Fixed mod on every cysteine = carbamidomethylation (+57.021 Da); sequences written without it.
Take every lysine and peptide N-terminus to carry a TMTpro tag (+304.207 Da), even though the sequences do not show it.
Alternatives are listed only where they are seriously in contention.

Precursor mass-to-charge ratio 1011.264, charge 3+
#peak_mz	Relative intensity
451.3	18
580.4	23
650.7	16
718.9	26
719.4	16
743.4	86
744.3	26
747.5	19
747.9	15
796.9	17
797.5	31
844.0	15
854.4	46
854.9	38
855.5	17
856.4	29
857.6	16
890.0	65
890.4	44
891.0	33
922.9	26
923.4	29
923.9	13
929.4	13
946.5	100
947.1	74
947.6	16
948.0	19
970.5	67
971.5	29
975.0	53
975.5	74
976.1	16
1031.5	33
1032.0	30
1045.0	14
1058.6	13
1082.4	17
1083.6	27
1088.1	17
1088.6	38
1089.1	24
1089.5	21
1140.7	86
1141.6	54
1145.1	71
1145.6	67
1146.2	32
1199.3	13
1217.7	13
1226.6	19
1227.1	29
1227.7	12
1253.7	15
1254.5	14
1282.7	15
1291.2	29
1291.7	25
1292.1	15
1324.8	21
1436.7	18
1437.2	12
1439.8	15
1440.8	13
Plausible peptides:
1. KGTELWLGVDALGLNIYEK (prob. 99%)
Molecular formula: C122[13C]21H230N26[15N]6O38; Bond coverage: 12 of 18; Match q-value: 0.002; Precursor neutral mass: 3030.770 Da
Fragment annotation: y1 (451.3) | y2 (580.4) | y3 (743.4) | y4 (856.4) | y5 (970.5) | y6 (1083.6) | y7 (1140.7) | y8 (1253.7) | y9 (1324.8) | y10 (1439.8) | b7 (1436.7) | b7^2 (718.9) | b8^2 (747.5) | b9^2 (797.5) | b10^2 (854.4) | b11^2 (890.0) | b12^2 (946.5) | b13^2 (975.5) | b14^2 (1031.5) | b15^2 (1088.6) | b16^2 (1145.1) | b17^2 (1227.1) | b18^2 (1291.2) | b17-H2O^2 (1217.7) | y3 M+1 (744.3) | y4 M+1 (857.6) | y5 M+1 (971.5) | y7 M+1 (1141.6) | y10 M+1 (1440.8)

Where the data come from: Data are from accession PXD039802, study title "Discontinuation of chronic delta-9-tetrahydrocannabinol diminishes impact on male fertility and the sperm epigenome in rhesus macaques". The sample was prepared from Macaca mulatta. Recorded for this sample: run type: fraction series; material: seminal fluid; mixed conditions: pre-THC, moderate THC, heavy THC and post-discontinuation samples plus pooled reference. Cleaved with trypsin. Instrument = Orbitrap Fusion. Expect fragment mass errors of up to 0.5 m/z.